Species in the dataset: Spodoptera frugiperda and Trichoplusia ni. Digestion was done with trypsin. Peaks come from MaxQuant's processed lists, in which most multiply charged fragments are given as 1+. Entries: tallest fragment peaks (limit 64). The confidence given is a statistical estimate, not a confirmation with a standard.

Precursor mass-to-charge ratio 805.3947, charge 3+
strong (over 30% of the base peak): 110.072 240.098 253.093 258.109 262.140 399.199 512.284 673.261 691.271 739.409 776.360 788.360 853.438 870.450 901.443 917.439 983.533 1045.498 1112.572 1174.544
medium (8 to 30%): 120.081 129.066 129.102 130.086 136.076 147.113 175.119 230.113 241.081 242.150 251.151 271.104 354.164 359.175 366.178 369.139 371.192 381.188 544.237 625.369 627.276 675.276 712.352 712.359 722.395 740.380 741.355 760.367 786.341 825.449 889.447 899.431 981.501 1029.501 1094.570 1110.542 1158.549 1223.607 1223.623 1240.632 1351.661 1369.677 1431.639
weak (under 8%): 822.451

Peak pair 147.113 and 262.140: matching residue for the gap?
The interval measures 115.027 and matches aspartate (D), residue mass 115.027.

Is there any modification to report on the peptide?
Yes, the peptide has oxidation on M5.

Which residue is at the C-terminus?
Lysine, written K.

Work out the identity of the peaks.
immonium H at 110.072, y1-H2O at 129.102, y1-NH3 at 130.086, y1 at 147.113, QE-CO internal at 230.113, QE-H2O internal at 240.098, LQ internal at 242.150, LH internal at 251.151, HD internal at 253.093, QE internal at 258.109, y2 at 262.140, LMN internal at 359.175, LHD internal at 366.178, LQE internal at 371.192, y3-H2O at 381.188, y3 at 399.199, y4 at 512.284, b4 at 544.237, y5 at 625.369, b5-CH4SO at 627.276, b5-H2O at 673.261, b5 at 691.271, y6 at 739.409, b6-H2O at 786.341, b7-CH4SO at 853.438, y7 at 870.450, a7 at 889.447, b7-H2O at 899.431, b7 at 917.439, b8-CH4SO at 981.501, y8 at 983.533, b8 at 1045.498, y9-H2O at 1094.570, b9-CH4SO at 1110.542, y9 at 1112.572, b9 at 1174.544, y10-NH3 at 1223.607, y10 at 1240.632, y11-H2O at 1351.661, y11 at 1369.677, b11 at 1431.639

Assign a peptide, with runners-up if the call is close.
- EREEM(ox)ILQEQELMNLLHDK: near certain, 99%

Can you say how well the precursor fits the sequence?
The calculated m/z comes out at 805.3945, for an error of +0.2 ppm.